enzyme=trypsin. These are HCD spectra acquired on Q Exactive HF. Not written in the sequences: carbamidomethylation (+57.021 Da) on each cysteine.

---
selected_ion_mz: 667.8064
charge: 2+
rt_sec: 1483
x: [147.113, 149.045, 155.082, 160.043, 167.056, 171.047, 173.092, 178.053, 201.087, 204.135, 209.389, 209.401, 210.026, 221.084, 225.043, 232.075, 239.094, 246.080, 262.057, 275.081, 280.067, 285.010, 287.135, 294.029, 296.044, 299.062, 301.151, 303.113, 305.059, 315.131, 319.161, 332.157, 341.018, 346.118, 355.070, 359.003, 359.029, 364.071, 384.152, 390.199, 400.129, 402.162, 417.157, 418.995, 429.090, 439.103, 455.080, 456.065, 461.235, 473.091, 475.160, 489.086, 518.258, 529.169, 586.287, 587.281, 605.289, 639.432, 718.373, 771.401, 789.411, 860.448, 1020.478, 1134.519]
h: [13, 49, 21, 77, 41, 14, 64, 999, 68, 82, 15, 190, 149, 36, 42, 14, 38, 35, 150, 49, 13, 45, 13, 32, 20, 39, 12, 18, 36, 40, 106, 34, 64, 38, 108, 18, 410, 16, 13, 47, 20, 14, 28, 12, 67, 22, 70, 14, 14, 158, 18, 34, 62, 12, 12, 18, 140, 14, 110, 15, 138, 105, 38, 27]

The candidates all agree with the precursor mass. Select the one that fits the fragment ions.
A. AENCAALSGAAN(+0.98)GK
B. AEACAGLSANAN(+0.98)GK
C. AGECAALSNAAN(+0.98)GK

A

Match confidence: 0.99
Assigned peaks: 147.113 y1; 173.092 a2; 201.087 b2; 204.135 y2; 287.135 a3; 301.151 y3-H2O; 303.113 internal CAA; 315.131 b3; 319.161 y3; 346.118 internal NCA; 390.199 y4; 417.157 internal NCAA; 461.235 y5; 475.160 b4; 518.258 y6; 529.169 b5-NH3; 587.281 y7-H2O; 605.289 y7; 718.373 y8; 771.401 y9-H2O; 789.411 y9; 860.448 y10; 1020.478 y11; 1134.519 y12